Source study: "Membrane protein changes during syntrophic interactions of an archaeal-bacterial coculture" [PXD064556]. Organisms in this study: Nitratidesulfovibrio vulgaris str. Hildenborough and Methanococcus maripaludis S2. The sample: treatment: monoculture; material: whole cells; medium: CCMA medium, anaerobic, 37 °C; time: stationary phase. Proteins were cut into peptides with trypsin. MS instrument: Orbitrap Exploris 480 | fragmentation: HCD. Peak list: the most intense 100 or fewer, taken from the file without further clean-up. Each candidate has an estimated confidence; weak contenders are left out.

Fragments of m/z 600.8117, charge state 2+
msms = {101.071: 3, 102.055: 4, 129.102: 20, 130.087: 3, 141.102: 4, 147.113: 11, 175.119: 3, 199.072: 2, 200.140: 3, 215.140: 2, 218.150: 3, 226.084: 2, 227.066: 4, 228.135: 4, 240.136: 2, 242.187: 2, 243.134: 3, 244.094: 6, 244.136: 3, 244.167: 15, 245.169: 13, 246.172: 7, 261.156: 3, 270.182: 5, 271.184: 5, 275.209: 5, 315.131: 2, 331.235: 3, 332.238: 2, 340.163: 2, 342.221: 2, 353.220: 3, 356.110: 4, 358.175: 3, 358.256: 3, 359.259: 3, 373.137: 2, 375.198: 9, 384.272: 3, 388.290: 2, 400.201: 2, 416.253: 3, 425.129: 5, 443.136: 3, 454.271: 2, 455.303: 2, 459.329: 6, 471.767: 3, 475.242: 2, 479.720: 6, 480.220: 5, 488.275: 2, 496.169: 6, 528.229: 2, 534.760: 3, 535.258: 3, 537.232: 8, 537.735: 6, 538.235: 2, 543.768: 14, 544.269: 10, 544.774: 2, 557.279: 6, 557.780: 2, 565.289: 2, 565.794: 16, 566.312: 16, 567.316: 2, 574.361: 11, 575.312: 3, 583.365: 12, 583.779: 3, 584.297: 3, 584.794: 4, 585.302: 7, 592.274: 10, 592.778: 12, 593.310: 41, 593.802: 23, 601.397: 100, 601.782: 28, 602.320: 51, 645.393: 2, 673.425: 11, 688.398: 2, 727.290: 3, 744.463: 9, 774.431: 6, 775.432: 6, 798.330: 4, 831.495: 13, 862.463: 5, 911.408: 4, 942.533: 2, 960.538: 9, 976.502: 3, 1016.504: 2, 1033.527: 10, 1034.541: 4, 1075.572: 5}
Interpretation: APGNSSIVHYR
Estimated probability: 0.90
Mods: none
Formula: C52H81N17O16
Mass error: +3.4 ppm
From protein: Large ribosomal subunit protein eL34 (rpl34e, Q6LZK0)
Residues: 18-28
Organism: Methanococcus maripaludis
Stretches of unproven order: P2-N4, S6-V8, H9-Y10
Interpreted peaks:
141.102: a(2)
175.119: y(1)
340.163: b(4)
475.242: y(3)
557.279: y(4)-17
565.289: y(10)^2+
774.431: y(6)